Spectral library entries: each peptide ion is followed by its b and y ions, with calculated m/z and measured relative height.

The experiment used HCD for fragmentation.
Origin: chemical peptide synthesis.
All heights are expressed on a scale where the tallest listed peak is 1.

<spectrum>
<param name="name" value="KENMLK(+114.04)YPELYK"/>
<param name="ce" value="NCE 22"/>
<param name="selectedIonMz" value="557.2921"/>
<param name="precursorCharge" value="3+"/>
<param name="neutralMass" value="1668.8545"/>
<mz>147.113 310.176 325.181 372.188 406.713 423.260 429.729 503.228 511.260 527.782 552.303 559.787 584.324 616.312 624.308 649.356 649.844 680.850 706.866 762.382 771.387 812.419 858.450 1021.514 1054.557</mz>
<h>0.05 0.05 0.20 0.03 0.11 0.04 0.30 0.16 0.31 0.23 0.08 0.03 0.07 0.41 0.03 1.00 0.02 0.05 0.02 0.07 0.03 0.50 0.11 0.08 0.06</h>
<annotation>"y1" "y2" "y5 2+" "b3" "y6 2+" "y3" "b6 2+" "b4" "b7 2+" "y7 2+" "y4" "b8 2+" "y8 2+" "b5" "b9 2+" "y5" "y9 2+" "b10 2+" "y10 2+" "b11 2+" "y11 2+" "y6" "b6" "b7" "y7"</annotation>
</spectrum>

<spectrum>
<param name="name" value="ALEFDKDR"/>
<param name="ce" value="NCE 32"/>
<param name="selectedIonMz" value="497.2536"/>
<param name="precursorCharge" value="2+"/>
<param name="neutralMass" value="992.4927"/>
<mz>175.119 185.128 290.146 314.171 340.672 405.193 418.241 461.735 533.268 680.336 809.379 922.463</mz>
<h>0.20 0.35 0.07 0.08 0.12 0.20 0.29 0.22 0.26 0.65 1.00 0.04</h>
<annotation>"y1" "b2" "y2" "b3" "y5 2+" "y6 2+" "y3" "y7 2+" "y4" "y5" "y6" "y7"</annotation>
</spectrum>

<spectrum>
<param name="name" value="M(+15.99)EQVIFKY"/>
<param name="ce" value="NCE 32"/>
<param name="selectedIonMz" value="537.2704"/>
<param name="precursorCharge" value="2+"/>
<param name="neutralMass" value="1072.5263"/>
<mz>182.081 277.085 310.176 405.144 457.245 504.212 570.329 617.296 669.397 764.365 797.456 926.498</mz>
<h>0.28 0.39 1.00 0.77 0.62 0.68 0.36 0.21 0.23 0.07 0.20 0.11</h>
<annotation>"y1" "b2" "y2" "b3" "y3" "b4" "y4" "b5" "y5" "b6" "y6" "y7"</annotation>
</spectrum>

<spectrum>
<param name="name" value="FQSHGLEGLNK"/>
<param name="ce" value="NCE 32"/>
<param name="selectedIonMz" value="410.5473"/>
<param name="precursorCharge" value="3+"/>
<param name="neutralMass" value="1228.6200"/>
<mz>147.113 216.134 250.616 261.156 276.134 279.127 363.166 374.240 428.701 431.261 434.238 477.754 500.225 541.783 557.247 560.304 670.331 673.388 730.409 799.373 856.395 867.468 954.500 969.479</mz>
<h>0.60 0.03 0.21 1.00 0.19 0.08 0.02 0.12 0.03 0.66 0.69 0.46 0.03 0.08 0.15 0.52 0.08 0.17 0.94 0.02 0.16 0.16 0.02 0.01</h>
<annotation>"y1" "y4 2+" "b4 2+" "y2" "b2" "b5 2+" "b3" "y3" "b8 2+" "y4" "y8 2+" "y9 2+" "b4" "y10 2+" "b5" "y5" "b6" "y6" "y7" "b7" "b8" "y8" "y9" "b9"</annotation>
</spectrum>

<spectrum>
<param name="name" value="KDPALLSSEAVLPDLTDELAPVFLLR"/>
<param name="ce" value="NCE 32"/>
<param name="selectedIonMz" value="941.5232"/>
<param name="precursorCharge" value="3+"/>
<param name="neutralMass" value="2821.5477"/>
<mz>175.119 244.129 288.203 372.742 401.287 412.219 471.251 506.769 525.303 548.355 556.303 612.845 638.387 647.424 718.885 725.419 744.477 799.943 812.451 815.514 825.951 856.485 928.598 941.494 947.986 1012.531 1057.641 1111.599 1172.667 1224.683 1273.715 1386.799 1436.763 1501.826 1549.847 1598.879 1711.963</mz>
<h>0.13 0.06 0.06 0.04 0.05 0.03 0.01 0.05 0.10 0.08 0.03 0.01 0.14 0.03 0.02 0.04 1.00 0.08 0.04 0.70 0.02 0.04 0.37 0.19 0.02 0.23 0.24 0.41 0.31 0.45 0.26 0.07 0.04 0.05 0.02 0.27 0.02</h>
<annotation>"y1" "b2" "y2" "y6 2+" "y3" "b4" "b9 2+" "b10 2+" "b5" "y4" "b11 2+" "b12 2+" "b6" "y5" "b14 2+" "b7" "y6" "y14 2+" "b8" "y7" "b16 2+" "y15 2+" "y8" "b9" "b18 2+" "b10" "y9" "b11" "y10" "b12" "y11" "y12" "b14" "y13" "b15" "y14" "y15"</annotation>
</spectrum>

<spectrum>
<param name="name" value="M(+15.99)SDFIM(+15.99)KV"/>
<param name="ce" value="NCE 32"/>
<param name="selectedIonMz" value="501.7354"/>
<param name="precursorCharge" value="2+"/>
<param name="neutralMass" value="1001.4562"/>
<mz>118.086 235.075 246.181 327.188 350.102 393.217 497.170 506.301 610.254 653.369 768.396 855.428</mz>
<h>0.21 0.48 0.85 0.11 0.32 1.00 0.25 0.60 0.16 0.38 0.30 0.31</h>
<annotation>"y1" "b2" "y2" "y5 2+" "b3" "y3" "b4" "y4" "b5" "y5" "y6" "y7"</annotation>
</spectrum>

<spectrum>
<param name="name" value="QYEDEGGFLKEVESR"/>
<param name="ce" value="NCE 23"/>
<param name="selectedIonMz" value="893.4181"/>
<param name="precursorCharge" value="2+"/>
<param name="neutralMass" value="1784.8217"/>
<mz>175.119 262.151 292.129 391.194 421.172 490.262 536.199 561.301 619.305 625.822 665.241 683.336 747.400 747.857 829.389 860.484 1007.552 1039.437 1064.573 1121.595 1250.638 1365.664 1494.707 1524.685</mz>
<h>0.17 1.00 0.22 0.22 0.22 0.33 0.28 0.17 0.50 0.39 0.17 0.22 0.39 0.44 0.33 0.33 0.17 0.06 0.17 0.56 0.39 0.28 0.22 0.06</h>
<annotation>"y1" "y2" "b2" "y3" "b3" "y4" "b4" "y10 2+" "y5" "y11 2+" "b5" "y12 2+" "y6" "y13 2+" "y14 2+" "y7" "y8" "b9" "y9" "y10" "y11" "y12" "y13" "b13"</annotation>
</spectrum>

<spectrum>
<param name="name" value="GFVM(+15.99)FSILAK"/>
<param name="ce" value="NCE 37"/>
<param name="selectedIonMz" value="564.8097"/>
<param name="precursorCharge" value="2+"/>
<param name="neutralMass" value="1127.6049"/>
<mz>147.113 205.097 218.150 304.166 331.234 444.318 451.201 462.765 531.350 678.419 825.454 924.522</mz>
<h>0.44 1.00 0.60 0.34 0.59 0.21 0.04 0.02 0.35 0.71 0.41 0.12</h>
<annotation>"y1" "b2" "y2" "b3" "y3" "y4" "b4" "y8 2+" "y5" "y6" "y7" "y8"</annotation>
</spectrum>

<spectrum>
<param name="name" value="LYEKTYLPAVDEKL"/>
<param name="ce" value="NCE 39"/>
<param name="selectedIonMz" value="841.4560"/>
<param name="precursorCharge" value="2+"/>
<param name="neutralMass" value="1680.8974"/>
<mz>132.102 260.197 277.155 389.239 406.197 504.266 534.292 603.335 635.340 674.372 771.425 798.403 884.509 911.487 1047.572 1079.577 1148.620 1276.715</mz>
<h>0.02 0.83 1.00 0.29 0.21 0.41 0.17 0.17 0.35 0.11 0.83 0.20 0.15 0.17 0.07 0.06 0.07 0.03</h>
<annotation>"y1" "y2" "b2" "y3" "b3" "y4" "b4" "y5" "b5" "y6" "y7" "b6" "y8" "b7" "y9" "b9" "y10" "y11"</annotation>
</spectrum>

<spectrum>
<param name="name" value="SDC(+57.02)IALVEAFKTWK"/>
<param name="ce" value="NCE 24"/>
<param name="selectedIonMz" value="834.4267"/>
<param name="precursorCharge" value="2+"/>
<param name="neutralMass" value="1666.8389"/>
<mz>147.113 333.192 363.097 434.240 476.181 547.218 562.335 660.302 709.403 733.397 759.371 780.440 909.483 1008.551 1121.635 1192.672 1305.757</mz>
<h>0.12 0.25 0.88 0.25 0.38 0.62 0.25 0.50 0.25 0.50 0.25 0.25 0.88 1.00 0.75 1.00 0.25</h>
<annotation>"y1" "y2" "b3" "y3" "b4" "b5" "y4" "b6" "y5" "y12 2+" "b7" "y6" "y7" "y8" "y9" "y10" "y11"</annotation>
</spectrum>

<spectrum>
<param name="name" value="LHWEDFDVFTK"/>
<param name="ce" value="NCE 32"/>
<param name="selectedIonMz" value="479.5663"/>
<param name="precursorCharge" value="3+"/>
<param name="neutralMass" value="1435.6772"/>
<mz>147.113 247.652 248.160 251.150 341.153 378.700 395.229 437.230 494.297 566.272 609.324 681.299 756.393 828.367 871.420 943.394</mz>
<h>0.57 0.04 0.66 1.00 0.04 0.02 0.80 0.37 0.43 0.19 0.56 0.64 0.07 0.09 0.02 0.18</h>
<annotation>"y1" "y4 2+" "y2" "b2" "b5 2+" "y6 2+" "y3" "b3" "y4" "b4" "y5" "b5" "y6" "b6" "y7" "b7"</annotation>
</spectrum>

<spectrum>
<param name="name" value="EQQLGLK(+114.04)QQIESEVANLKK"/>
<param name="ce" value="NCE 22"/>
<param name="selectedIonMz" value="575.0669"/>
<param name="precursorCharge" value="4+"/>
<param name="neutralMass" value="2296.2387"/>
<mz>147.113 258.108 336.724 386.167 420.238 444.761 456.251 462.924 499.251 502.335 509.282 520.280 543.637 556.273 565.824 573.372 581.332 584.309 600.339 629.854 638.034 669.357 672.440 680.720 693.883 705.373 717.718 723.406 801.483 813.410 814.952 888.515 900.005 911.495 1017.557</mz>
<h>0.02 0.05 0.03 0.02 0.02 0.06 0.02 0.04 0.05 0.02 0.18 0.02 0.32 0.03 0.27 0.07 0.14 0.02 1.00 0.28 0.42 0.11 0.06 0.23 0.30 0.01 0.03 0.03 0.01 0.03 0.05 0.06 0.02 0.01 0.03</h>
<annotation>"y1" "b2" "y6 2+" "b3" "y11 3+" "y8 2+" "b7 2+" "y12 3+" "b4" "y4" "y9 2+" "b8 2+" "y13 3+" "b5" "y10 2+" "y5" "y14 3+" "b9 2+" "y15 3+" "y11 2+" "y16 3+" "b6" "y6" "y17 3+" "y12 2+" "b11 2+" "b18 3+" "y18 3+" "y7" "b13 2+" "y13 2+" "y8" "y15 2+" "b7" "y9"</annotation>
</spectrum>